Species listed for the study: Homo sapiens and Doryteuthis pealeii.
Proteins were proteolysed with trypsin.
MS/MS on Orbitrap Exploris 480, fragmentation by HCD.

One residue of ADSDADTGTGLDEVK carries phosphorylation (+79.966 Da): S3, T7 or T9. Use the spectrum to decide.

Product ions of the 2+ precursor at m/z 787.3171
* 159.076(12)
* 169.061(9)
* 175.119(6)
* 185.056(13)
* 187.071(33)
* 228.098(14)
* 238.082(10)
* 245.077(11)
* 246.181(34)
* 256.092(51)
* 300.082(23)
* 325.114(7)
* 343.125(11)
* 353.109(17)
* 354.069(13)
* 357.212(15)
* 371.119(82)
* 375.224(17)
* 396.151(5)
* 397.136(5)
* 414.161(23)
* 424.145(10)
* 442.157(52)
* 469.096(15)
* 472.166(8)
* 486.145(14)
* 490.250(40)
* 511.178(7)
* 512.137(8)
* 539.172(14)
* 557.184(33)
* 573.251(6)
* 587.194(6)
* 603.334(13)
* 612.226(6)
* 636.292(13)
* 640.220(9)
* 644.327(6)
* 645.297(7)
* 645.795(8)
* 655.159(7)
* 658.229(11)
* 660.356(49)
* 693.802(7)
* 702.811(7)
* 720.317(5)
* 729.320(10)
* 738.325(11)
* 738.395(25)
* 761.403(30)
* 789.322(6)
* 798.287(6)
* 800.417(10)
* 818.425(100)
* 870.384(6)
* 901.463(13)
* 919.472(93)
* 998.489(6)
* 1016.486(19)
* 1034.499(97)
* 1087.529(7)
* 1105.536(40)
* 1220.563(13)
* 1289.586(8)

On the basis of y9 at 919.472, y10 at 1034.499 and y11 at 1105.536, the site that fits is S3, not T7. With the modification on S3 there is a fit to y8 at 818.425, y9 at 919.472 and y10 at 1034.499; with it on T9 there is not. The residue carrying it is S3: ADS(ph)DADTGTGLDEVK.

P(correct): 99%
Ions assigned:
ion	m/z
y2	246.181
y3	375.224
y4	490.250
y5	603.334
y6	660.356
y7	761.403
y8	818.425
y9	919.472
y10	1034.499
y11	1105.536
y12	1220.563
b2	187.071
b3	354.069
b4	469.096
b6	655.159
y3-H2O	357.212
y8-H2O	800.417
y9-H2O	901.463
y10-H2O	1016.486
y11-H2O	1087.529
y13-H3PO4	1289.586
y13-H3PO4++	645.297
y14-H3PO4++	702.811
b2-H2O	169.061
b3-H3PO4	256.092
b4-H3PO4	371.119
b5-H3PO4	442.157
b6-H3PO4	557.184
b7-H3PO4	658.229
a2	159.076
p-H3PO4++	738.325
int DE	245.077
y13-H3PO4++ isotope	645.795